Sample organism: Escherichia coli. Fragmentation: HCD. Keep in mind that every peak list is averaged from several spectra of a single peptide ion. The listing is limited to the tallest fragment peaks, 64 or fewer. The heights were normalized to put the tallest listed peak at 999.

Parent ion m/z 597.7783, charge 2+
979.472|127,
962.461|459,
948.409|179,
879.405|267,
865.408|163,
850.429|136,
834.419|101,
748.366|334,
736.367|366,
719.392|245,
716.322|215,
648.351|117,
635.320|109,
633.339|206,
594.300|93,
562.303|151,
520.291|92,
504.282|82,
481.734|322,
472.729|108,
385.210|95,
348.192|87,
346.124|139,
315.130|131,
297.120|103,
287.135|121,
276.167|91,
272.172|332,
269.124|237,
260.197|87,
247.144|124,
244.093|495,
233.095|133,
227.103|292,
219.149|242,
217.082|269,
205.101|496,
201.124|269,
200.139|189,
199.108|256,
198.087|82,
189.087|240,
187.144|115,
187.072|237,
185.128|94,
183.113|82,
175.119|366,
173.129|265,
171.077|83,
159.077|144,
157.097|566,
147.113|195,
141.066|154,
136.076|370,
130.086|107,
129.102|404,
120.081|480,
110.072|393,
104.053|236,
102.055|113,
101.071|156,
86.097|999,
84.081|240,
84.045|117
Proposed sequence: TMPETMSIER (99%)
Elemental formula: C48H83N13O18S2
Calculated mass: 1193.5420 Da
Share of listed intensity explained: 29%
From protein: Cysteine synthase A (cysK, P0ABK5)
Location: 91-100
Species: Escherichia coli
What each peak is:
84.045,immonium E-H2O
86.097,immonium L/I
102.055,immonium E
104.053,immonium M
175.119,y1
205.101,a2
233.095,b2
287.135,y2-NH3
472.729,y8-H2O²⁺
481.734,y8²⁺
504.282,y4
635.320,y5
736.367,y6
865.408,y7
962.461,y8